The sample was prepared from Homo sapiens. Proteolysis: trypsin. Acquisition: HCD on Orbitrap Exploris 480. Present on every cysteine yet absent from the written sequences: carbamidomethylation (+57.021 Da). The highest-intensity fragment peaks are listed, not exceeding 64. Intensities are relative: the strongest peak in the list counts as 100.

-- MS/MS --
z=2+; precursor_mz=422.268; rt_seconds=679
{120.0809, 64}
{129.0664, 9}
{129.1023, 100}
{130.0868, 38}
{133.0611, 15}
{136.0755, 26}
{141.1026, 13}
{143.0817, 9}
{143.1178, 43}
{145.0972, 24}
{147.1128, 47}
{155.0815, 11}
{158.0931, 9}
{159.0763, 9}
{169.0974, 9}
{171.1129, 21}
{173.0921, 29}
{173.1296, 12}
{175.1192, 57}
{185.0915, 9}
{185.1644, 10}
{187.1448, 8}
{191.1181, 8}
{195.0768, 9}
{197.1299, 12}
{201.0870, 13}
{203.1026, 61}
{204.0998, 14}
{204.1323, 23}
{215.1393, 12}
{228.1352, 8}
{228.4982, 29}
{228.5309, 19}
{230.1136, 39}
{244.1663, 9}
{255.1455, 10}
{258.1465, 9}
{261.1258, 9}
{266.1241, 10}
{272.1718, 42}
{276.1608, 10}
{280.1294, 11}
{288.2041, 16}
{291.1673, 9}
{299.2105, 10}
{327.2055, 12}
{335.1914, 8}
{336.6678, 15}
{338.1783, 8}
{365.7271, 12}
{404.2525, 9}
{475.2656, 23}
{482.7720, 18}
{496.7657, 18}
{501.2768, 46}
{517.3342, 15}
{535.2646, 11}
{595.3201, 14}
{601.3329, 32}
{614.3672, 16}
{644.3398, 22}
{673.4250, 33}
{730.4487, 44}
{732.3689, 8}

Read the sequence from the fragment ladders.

The precursor m/z of 422.268 at charge 2+ translates to a neutral mass of 842.521 Da.

From a start of water plus a proton (19.018), the y ions read from the C-terminal end:
y1 147.1128: +128.0950 = K
y2 276.1608: +129.0480 = E
y3 404.2525: +128.0917 = K
y4 517.3342: +113.0817 = L/I
y(n) 673.4250: +156.0908 = a gap consistent with R, or G + V
y(n) 730.4487: +57.0237 = G
MH+ exceeds the last y ion by 113.08, corresponding to L/I

From a start of one proton (1.007), the b ions read from the N-terminal end:
b2 171.1129: +170.1056 = a gap consistent with A + V, or G + L/I
b3 228.1352: +57.0223 = G
b4 327.2055: +99.0703 = V

The peptide in the match is LGGVIKEK, at 842.523 Da by calculation. The ladders do not distinguish L from I.

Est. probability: 0.99
Fragment ions:
129.1023: y1-H2O
130.0868: y1-NH3
143.1178: a2
147.1128: y1
171.1129: b2
228.1352: b3
258.1465: y2-H2O
276.1608: y2
299.2105: a4
327.2055: b4
365.7271: y7++
404.2525: y3
517.3342: y4
673.4250: y6
730.4487: y7